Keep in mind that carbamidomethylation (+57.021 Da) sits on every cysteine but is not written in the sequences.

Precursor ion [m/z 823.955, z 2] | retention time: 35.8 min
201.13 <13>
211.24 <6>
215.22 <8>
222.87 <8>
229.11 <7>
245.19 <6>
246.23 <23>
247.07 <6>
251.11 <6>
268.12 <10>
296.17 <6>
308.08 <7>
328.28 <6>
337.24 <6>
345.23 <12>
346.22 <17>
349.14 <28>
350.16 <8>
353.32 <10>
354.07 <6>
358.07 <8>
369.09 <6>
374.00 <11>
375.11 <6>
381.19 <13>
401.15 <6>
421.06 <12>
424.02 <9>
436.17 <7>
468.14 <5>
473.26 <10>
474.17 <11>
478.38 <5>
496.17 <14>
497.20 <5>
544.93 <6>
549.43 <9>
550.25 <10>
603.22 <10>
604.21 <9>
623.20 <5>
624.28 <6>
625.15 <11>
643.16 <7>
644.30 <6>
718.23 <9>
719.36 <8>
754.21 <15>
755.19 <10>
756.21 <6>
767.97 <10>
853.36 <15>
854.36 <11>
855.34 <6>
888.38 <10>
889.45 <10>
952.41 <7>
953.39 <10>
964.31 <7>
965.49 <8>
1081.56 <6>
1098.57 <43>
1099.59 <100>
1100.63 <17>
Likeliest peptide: ISYGKPIGIDEEVVK
Posterior probability: 99%
Other candidates: n/a
Molecular formula: C75H123N17O24; Monoisotopic mass: 1645.8927 Da; Explained intensity: 26%; Cleavages seen: 9 of 14; Taxon: Bacillus subtilis; Observed mass: 1645.895 Da; Residues the ladder does not order: I1-S2, Y3-G4, P6-I7, G8-I9, V14-K15
Fragment matches:
246.23  y2
345.23  y3
474.17  y4
603.22  y5
718.23  y6
888.38  y8
1098.57  y10
201.13  b2
421.06  b4
549.43  b5
229.11  y2-NH3
328.28  y3-NH3
1081.56  y10-NH3
346.22  b3-H2O

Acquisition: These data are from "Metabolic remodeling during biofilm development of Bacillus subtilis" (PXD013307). The sample was taken from Bacillus subtilis subsp. subtilis NCIB 3610 = ATCC 6051 = DSM 10. Conditions of this sample: strain: NCIB 3610; material: pellicle biofilm cells; time: 32 h. The digestion used trypsin. Fragment ions were generated by HCD. Fragment masses are of low resolution, good to about 0.5 m/z.